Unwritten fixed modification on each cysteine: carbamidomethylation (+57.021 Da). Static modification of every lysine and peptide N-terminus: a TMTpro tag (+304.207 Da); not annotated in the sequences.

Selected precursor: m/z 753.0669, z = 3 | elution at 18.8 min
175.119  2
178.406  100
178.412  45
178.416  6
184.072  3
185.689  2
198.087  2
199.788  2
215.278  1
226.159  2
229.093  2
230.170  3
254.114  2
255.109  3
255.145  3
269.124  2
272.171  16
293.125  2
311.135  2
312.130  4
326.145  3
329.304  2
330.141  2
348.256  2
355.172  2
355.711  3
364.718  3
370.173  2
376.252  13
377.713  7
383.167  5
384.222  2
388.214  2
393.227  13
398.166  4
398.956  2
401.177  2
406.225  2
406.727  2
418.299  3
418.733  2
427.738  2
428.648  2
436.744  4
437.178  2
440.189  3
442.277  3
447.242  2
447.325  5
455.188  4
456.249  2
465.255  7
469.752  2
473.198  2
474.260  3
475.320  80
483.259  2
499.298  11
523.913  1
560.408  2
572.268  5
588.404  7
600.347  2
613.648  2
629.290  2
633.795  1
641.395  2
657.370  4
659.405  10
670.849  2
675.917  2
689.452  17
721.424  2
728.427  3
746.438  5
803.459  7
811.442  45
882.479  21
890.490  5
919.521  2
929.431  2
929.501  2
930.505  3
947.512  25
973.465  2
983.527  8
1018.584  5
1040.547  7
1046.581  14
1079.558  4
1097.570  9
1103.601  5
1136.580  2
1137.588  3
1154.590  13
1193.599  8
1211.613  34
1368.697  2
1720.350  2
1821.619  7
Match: AVPSSGSGVGGGGTAGPGTGGLPR
Match probability: 99%
Mods: only the fixed ones
Elemental formula: C88[13C]7H158N28[15N]2O33
Calculated mass: 2256.1783 Da
Precursor mass error: +0.2 ppm
Share of listed intensity explained: 55%
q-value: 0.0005
Source protein: Mitochondrial import receptor subunit TOM70 (TOMM70, O94826)
Protein's organism: Homo sapiens
Observed mass: 2256.179 Da
Peptide ends: one end was not made by the enzyme
Residues whose order the peaks leave open: P3-S4, G21-L22
Peak labels: 475.320: b2 | 811.442: y9 | 1211.613: y15 | 947.512: b8 | 882.479: y10 | 272.171: y2 | 1046.581: b9 | 376.252: b1 | 1154.590: y14 | 499.298: y5 | 659.405: b4 | 1097.570: y13 | 983.527: y11 | 1193.599: y15-H2O | 1040.547: y12 | 377.713: y8++ | 803.459: b6 | 1103.601: b10 | 1018.584: a9 | 746.438: b5 | 447.325: a2 | 890.490: b7 | 657.370: y7 | 1079.558: y13-H2O | 442.277: y4 | 255.145: y2-NH3 | 728.427: b5-H2O | 1137.588: y14-H2O 13C | 641.395: b4-H2O | 600.347: y6 | 473.198: internal PSSGSG | 1136.580: y14-H2O | 406.225: y9++ | 175.119: y1 | 929.501: b8-H2O | 919.521: a8 | 348.256: a1 | 483.259: y11-H2O++ | 370.173: internal PGTGG | 229.093: internal GGGG

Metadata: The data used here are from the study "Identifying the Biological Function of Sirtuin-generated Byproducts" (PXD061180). This one is from Homo sapiens. Sample conditions: strain: HCT116; material: cell lysate; extract: soluble fraction after 48-58 °C heat gradient; multiplexed treatments: water control, O-acetyl-ADP-ribose, ADP-ribose, nicotinamide, NAD, AMP (1 mM each). The protease used was trypsin. Note that the data were acquired on Orbitrap Fusion Lumos with HCD fragmentation.